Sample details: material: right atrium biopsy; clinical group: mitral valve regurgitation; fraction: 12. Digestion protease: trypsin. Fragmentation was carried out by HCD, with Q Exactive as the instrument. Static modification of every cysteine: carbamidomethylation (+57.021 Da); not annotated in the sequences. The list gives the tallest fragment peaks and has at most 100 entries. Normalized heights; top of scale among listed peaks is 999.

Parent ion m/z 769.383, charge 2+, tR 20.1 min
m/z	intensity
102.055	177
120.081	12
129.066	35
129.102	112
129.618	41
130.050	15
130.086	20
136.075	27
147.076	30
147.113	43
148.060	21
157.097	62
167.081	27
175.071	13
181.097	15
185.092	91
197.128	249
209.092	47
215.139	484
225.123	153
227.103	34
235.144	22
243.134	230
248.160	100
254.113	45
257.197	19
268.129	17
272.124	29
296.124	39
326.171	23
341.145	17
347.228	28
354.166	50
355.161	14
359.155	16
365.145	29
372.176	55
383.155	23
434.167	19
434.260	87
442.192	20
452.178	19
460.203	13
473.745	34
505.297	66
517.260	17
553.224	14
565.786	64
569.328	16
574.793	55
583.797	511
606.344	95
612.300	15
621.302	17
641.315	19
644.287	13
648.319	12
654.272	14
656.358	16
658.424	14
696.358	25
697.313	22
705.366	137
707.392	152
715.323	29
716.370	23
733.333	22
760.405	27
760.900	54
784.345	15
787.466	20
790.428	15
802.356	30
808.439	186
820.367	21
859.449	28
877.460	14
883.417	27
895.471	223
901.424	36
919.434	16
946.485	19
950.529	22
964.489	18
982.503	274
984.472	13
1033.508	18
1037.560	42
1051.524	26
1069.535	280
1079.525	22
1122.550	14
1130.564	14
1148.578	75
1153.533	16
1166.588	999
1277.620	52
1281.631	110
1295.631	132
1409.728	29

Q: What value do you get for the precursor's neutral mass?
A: 1536.751 Da, where the mass equals 2 times (m/z − 1.00728).

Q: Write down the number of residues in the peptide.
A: Length: 15 residues.

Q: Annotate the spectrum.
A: a1 (102.055) | y1-H2O (129.102) | y1-NH3 (130.086) | SS-CO internal (147.076) | y1 (147.113) | PS-CO internal (157.097) | PS-H2O internal (167.081) | SS internal (175.071) | PS internal (185.092) | EP-H2O internal (209.092) | a2 (215.139) | b2-H2O (225.123) | EP internal (227.103) | b2 (243.134) | y2 (248.160) | PSS-H2O internal (254.113) | PSS internal (272.124) | y3 (347.228) | b3-H2O (354.166) | PSSS internal (359.155) | b3 (372.176) | y4 (434.260) | PSSST internal (460.203) | y5 (505.297) | y12-H2O++ (574.793) | y12++ (583.797) | y6 (606.344) | y13++ (648.319) | y7 (707.392) | y8-H2O (790.428) | y8 (808.439) | y9-H2O (877.460) | y9 (895.471) | y10-H2O (964.489) | y10 (982.503) | y11-H2O (1051.524) | y11 (1069.535) | y12-H2O (1148.578) | y12 (1166.588) | y13-H2O (1277.620) | y13 (1295.631)

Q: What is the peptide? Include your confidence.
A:
- EIEPSSSTTTASVTK - 0.99

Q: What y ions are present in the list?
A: y1, y2, y3, y4, y5, y6, y7, y8, y9, y10, y11, y12 and y13.

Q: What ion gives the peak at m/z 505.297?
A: The ion y5 gives the peak at m/z 505.297; it corresponds to the last 5 residues (ASVTK), charge 1+.

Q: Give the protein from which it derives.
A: Cardiomyopathy-associated protein 5 (CMYA5, Q8N3K9), residues 1346 to 1360.

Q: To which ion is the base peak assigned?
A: The ion observed at m/z 1166.588 is y12. It represents the last 12 residues (PSSSTTTASVTK), charge 1+.